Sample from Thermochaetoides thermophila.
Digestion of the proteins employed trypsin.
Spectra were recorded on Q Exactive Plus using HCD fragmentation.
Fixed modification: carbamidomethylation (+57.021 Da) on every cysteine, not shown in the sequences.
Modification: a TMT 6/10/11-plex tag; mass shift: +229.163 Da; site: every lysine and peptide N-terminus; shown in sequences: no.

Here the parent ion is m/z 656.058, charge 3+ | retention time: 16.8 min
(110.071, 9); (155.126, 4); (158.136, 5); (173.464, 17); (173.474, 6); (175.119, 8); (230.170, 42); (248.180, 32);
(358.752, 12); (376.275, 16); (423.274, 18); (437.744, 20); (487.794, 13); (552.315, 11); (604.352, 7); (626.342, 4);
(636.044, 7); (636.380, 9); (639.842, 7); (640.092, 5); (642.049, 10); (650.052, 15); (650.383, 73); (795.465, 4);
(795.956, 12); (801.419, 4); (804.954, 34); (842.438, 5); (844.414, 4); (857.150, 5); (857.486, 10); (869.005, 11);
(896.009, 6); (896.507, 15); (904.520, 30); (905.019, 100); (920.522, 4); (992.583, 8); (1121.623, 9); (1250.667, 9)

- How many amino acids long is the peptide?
  10 residues.

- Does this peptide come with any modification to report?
  No, none to report.

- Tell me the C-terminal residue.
  Lysine, written K.

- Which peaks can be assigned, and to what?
  y1 376.275; y4²⁺ 358.752; y5²⁺ 423.274; y6²⁺ 487.794; y7²⁺ 552.315; y9²⁺ 795.465; b4 992.583; b5 1121.623; b6 1250.667; p-H2O³⁺ 650.052; p-NH3³⁺ 650.383; intact tag 230.170

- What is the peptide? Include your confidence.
  FKEEEEALRK 0.99